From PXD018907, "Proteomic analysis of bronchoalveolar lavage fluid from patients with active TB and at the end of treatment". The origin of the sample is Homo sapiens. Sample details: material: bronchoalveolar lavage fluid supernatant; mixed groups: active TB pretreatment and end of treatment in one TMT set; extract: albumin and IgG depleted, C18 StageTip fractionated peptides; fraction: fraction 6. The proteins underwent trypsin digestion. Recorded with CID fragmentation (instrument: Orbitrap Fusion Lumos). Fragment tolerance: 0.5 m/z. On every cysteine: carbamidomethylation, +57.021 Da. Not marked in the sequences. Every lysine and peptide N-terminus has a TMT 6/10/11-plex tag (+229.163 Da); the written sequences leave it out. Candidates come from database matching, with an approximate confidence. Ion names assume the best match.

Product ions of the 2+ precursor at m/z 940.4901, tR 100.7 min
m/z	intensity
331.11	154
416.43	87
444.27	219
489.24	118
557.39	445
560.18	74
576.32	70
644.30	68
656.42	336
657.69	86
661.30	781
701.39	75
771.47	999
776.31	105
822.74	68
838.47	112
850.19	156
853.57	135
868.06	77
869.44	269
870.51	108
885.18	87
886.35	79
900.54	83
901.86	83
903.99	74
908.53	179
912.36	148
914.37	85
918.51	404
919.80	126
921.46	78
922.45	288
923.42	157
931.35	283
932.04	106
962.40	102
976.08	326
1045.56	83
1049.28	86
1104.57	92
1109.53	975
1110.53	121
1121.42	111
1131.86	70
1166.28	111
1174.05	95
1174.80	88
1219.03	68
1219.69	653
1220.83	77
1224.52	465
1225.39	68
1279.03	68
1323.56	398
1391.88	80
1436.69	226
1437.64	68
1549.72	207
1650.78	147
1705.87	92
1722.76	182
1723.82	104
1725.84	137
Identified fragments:
mz,ion
489.24,y(4)
560.18,y(5)
661.30,y(6)
776.31,y(7)
962.40,y(8)
1109.53,y(9)
1224.52,y(10)
1323.56,y(11)
1436.69,y(12)
1549.72,y(13)
331.11,b(1)
444.27,b(2)
557.39,b(3)
656.42,b(4)
771.47,b(5)
918.51,b(6)
1104.57,b(7)
1219.69,b(8)
1705.87,b(13)
644.30,y(6)-NH3
900.54,b(6)-H2O
416.43,a(2)
931.35,prec-H2O++
1110.53,y(9) M+1
1220.83,b(8) M+1
1225.39,y(10) M+1
1437.64,y(12) M+1
Peptide matches:
* TILVDFWDTAGQER: 99%
Modifications: only the fixed ones | Elemental formula: C82[13C]4H131N20[15N]O26 | Theoretical neutral mass: 1878.9679 Da | Error: -1.2 ppm | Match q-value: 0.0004 | Neutral mass: 1878.966 Da